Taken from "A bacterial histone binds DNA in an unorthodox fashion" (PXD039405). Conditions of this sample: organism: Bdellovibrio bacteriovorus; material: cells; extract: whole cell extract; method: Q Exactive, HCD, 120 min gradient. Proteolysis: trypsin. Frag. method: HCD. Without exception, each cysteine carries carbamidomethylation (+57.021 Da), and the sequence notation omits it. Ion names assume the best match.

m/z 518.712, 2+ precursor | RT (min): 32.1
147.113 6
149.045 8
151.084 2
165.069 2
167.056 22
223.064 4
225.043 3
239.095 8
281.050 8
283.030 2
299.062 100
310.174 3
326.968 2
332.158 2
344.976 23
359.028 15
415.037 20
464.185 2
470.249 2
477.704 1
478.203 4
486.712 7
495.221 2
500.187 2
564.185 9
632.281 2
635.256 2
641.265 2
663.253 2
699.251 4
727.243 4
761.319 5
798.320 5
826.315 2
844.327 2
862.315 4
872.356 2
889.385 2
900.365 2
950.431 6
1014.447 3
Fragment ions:
147.113: y1
310.174: y2
486.712: precursor-CH4SO++
500.187: b4-CH4SO
564.185: b4
663.253: b5-CH4SO
699.251: a5
727.243: b5
761.319: y5
826.315: b6-CH4SO
872.356: y6-NH3
889.385: y6
First choice: M[Oxidation]QEHYYK plus a sodium ion in place of a proton (+21.982 Da), site not determined
Match confidence: 40%